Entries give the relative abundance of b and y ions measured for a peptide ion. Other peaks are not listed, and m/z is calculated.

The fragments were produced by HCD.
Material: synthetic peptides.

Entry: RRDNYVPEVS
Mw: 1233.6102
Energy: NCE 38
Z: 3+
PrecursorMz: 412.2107
mz: [106.050, 157.108, 205.118, 214.622, 271.643, 313.210, 353.175, 402.709, 428.236, 451.236, 515.757, 542.279, 705.343, 804.411, 1030.506]
intensity: [849, 50, 100, 320, 500, 70, 999, 929, 70, 410, 450, 60, 110, 110, 30]
label: ["y1", "b2^2", "y2", "b3^2", "b4^2", "b2", "b5^2", "b6^2", "b3", "b7^2", "b8^2", "b4", "b5", "b6", "b8"]

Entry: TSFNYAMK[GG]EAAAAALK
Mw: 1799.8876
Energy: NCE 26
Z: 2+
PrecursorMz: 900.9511
mz: [147.113, 260.197, 331.234, 402.271, 450.198, 473.308, 544.345, 613.262, 615.382, 676.356, 733.377, 744.425, 806.911, 815.339, 986.563, 1117.603, 1188.641, 1351.704]
intensity: [210, 210, 270, 210, 350, 250, 250, 210, 280, 150, 569, 450, 529, 200, 609, 829, 999, 380]
label: ["y1", "y2", "y3", "y4", "b4", "y5", "y6", "b5", "y7", "y12^2", "y13^2", "y8", "y14^2", "b7", "y9", "y10", "y11", "y12"]

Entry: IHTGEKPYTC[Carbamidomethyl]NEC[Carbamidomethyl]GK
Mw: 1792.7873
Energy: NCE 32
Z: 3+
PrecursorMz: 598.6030
mz: [147.113, 204.134, 251.150, 352.198, 364.165, 434.668, 493.208, 538.262, 564.726, 607.250, 628.774, 666.357, 693.295, 715.822, 721.806, 767.281, 772.329, 840.859, 868.329, 1031.392, 1128.445, 1256.540]
intensity: [90, 120, 989, 90, 190, 10, 50, 30, 180, 100, 190, 30, 30, 10, 220, 200, 999, 50, 330, 140, 779, 10]
label: ["y1", "y2", "b2", "b3", "y3", "y7^2", "y4", "b5", "y9^2", "y5", "y10^2", "b6", "y11^2", "b12^2", "y12^2", "y6", "y13^2", "y14^2", "y7", "y8", "y9", "y10"]

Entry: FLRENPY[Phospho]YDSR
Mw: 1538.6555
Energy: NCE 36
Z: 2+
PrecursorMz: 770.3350
mz: [175.119, 261.160, 262.151, 377.178, 417.261, 500.718, 540.241, 546.303, 640.259, 660.346, 757.399, 880.324, 994.367, 1000.429, 1123.409, 1163.492, 1278.519, 1279.510]
intensity: [110, 40, 999, 30, 80, 30, 20, 60, 20, 310, 20, 230, 50, 40, 40, 30, 280, 90]
label: ["y1", "b2", "y2", "y3", "b3", "b7^2", "y4", "b4", "y9^2", "b5", "b6", "y6", "y7", "b7", "y8", "b8", "b9", "y9"]

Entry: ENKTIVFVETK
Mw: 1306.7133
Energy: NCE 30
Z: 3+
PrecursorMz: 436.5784
mz: [147.113, 238.639, 248.160, 312.174, 361.708, 372.188, 377.203, 473.235, 476.271, 586.320, 623.340, 685.388, 722.408, 832.456, 936.540]
intensity: [180, 20, 549, 100, 10, 220, 320, 130, 559, 200, 999, 100, 280, 20, 20]
label: ["y1", "y4^2", "y2", "y5^2", "y6^2", "b3", "y3", "b4", "y4", "b5", "y5", "b6", "y6", "b7", "y8"]

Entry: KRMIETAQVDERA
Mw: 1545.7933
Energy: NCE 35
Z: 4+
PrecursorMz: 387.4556
mz: [245.616, 246.156, 265.168, 285.203, 295.151, 329.689, 375.199, 380.213, 415.731, 479.761, 490.226, 529.328, 589.294, 658.370, 759.418, 830.455]
intensity: [30, 180, 20, 50, 20, 60, 999, 230, 280, 80, 989, 50, 200, 140, 50, 70]
label: ["y4^2", "y2", "b4^2", "b2", "y5^2", "b5^2", "y3", "b6^2", "b7^2", "b8^2", "y4", "b4", "y5", "b5", "b6", "b7"]